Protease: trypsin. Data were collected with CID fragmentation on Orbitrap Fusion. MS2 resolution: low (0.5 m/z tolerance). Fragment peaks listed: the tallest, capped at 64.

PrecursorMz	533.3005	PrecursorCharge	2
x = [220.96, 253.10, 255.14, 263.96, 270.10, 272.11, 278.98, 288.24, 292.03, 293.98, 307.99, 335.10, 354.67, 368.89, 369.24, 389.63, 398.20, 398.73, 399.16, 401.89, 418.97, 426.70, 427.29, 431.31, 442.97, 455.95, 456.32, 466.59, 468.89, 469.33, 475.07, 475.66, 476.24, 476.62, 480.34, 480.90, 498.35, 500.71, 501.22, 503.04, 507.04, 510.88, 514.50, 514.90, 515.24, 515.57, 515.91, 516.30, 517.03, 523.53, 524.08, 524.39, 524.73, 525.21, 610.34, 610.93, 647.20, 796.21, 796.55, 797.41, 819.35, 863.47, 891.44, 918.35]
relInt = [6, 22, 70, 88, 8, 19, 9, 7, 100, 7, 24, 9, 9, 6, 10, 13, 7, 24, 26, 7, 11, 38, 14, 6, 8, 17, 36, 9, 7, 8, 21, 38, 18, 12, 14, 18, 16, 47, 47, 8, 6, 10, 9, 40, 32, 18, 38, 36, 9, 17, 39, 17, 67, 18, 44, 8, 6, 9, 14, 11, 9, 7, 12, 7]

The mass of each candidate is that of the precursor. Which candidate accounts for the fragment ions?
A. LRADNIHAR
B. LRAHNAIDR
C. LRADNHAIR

Select C (LRADNHAIR). Ion matches (b and y): 7 for A, 5 for B and 10 for C.

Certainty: 0.98
Annotation: y2 (288.24), y5 (610.34), y7 (796.55), y7(2+) (398.73), b2 (270.10), b4 (456.32), b8 (891.44), b2-NH3 (253.10), a8 (863.47), parent-H2O(2+) (524.73)